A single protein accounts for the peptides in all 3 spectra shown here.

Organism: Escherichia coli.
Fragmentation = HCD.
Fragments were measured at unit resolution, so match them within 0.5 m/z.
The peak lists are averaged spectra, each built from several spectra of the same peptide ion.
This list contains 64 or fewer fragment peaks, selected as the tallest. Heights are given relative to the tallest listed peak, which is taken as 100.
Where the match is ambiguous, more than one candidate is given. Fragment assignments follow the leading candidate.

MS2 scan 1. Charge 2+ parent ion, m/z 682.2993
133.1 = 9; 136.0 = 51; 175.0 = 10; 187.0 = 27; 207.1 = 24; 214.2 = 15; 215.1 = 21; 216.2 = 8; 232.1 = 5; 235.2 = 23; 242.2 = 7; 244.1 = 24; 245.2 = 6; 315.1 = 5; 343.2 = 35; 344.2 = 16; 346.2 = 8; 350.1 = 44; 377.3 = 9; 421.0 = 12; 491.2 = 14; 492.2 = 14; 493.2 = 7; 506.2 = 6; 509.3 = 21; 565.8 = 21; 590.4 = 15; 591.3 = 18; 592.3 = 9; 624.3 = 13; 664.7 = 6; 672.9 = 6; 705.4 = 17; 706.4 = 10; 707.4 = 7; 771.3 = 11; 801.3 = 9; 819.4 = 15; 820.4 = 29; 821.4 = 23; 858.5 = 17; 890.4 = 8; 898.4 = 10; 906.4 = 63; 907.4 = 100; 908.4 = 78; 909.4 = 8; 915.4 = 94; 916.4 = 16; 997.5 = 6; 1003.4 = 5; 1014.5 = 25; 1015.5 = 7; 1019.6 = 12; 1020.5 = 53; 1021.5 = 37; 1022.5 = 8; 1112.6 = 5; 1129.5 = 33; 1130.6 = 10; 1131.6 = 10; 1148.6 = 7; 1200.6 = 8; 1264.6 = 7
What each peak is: 915.4 = y8; 350.1 = b3; 1129.5 = y10; 1014.5 = y9; 207.1 = a2; 235.2 = b2; 509.3 = y4; 858.5 = y7; 916.4 = y8 13C; 492.2 = y4-17; 491.2 = y4-18; 624.3 = y5; 771.3 = y6; 1130.6 = y10 13C; 898.4 = y8-17; 377.3 = y6-18^2; 133.1 = y1; 1200.6 = y11; 346.2 = y3; 1015.5 = y9 13C; 997.5 = y9-17; 506.2 = b5; 1112.6 = y10-17
Proposed peptide: YADVGSFDYGRN
Reliability: 99%

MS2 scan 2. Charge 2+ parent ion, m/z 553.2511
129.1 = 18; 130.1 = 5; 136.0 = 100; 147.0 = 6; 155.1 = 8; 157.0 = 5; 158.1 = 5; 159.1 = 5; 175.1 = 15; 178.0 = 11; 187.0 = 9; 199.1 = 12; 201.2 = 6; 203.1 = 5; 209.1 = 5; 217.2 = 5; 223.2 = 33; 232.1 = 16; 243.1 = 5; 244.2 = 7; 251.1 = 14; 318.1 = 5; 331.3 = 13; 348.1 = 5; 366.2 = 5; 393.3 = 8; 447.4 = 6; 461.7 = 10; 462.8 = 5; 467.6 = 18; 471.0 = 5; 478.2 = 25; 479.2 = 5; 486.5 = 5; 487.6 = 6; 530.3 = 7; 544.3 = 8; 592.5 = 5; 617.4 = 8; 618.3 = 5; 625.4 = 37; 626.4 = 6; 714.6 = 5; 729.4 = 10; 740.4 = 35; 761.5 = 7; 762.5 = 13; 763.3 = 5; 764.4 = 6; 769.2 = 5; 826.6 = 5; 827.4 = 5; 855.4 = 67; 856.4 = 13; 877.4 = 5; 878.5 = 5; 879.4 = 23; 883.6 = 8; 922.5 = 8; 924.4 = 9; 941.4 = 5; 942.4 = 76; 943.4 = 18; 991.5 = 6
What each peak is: 942.4 = y8; 855.4 = y7; 625.4 = y5; 740.4 = y6; 223.2 = a2; 478.2 = y4; 943.4 = y8 13C; 232.1 = y2; 175.1 = y1; 251.1 = b2; 331.3 = y3; 856.4 = y7 13C; 924.4 = y8-18; 544.3 = precursor-18^2; 626.4 = y5 13C; 348.1 = b3-18; 158.1 = y1-17; 366.2 = b3; 157.0 = y1-18; 479.2 = y4 13C
Proposed peptide: YSDDFFVGR
Reliability: 99%

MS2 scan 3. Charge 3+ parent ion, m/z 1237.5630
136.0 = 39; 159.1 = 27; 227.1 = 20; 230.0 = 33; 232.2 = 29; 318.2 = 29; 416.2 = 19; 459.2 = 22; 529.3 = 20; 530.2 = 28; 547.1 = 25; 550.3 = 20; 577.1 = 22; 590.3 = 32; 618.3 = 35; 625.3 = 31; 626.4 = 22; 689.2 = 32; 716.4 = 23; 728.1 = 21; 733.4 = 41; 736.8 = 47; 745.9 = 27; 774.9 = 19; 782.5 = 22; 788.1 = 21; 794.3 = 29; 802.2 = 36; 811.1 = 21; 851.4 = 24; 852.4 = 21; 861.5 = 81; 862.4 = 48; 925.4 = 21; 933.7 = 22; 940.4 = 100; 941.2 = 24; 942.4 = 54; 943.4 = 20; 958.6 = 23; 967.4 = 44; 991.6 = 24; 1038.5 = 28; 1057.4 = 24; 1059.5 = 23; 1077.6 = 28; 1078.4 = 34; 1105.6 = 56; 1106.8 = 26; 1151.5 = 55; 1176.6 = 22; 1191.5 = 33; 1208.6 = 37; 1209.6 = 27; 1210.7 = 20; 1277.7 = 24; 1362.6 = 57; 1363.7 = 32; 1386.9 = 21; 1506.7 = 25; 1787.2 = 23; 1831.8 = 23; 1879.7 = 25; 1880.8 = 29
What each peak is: 940.4 = y17^2; 1105.6 = y9; 1151.5 = b10; 942.4 = y8; 736.8 = b13^2; 967.4 = b8; 136.0 = Y immonium; 1208.6 = b11; 1191.5 = b11-17; 689.2 = b6; 590.3 = b5; 625.3 = y5; 232.2 = y2; 1880.8 = y17 13C; 794.3 = b14^2; 1038.5 = b9; 1209.6 = b11 13C; 1879.7 = y17; 1506.7 = y14; 1277.7 = y11; 1831.8 = b16; 1176.6 = y10; 925.4 = y8-17; 943.4 = y8 13C; 416.2 = b3-18
Proposed peptide: RNYGVVYDALGYTDMLPEFGGDTAYSDDFFVGR
Reliability: 99%

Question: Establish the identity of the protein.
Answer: Outer membrane porin F (ompF, P02931).

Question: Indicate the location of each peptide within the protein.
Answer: YADVGSFDYGRN (112-123), RNYGVVYDALGYTDMLPEFGGDTAYSDDFFVGR (122-154), YSDDFFVGR (146-154).

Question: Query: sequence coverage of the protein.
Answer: That is 43 of 362 residues, so 12%.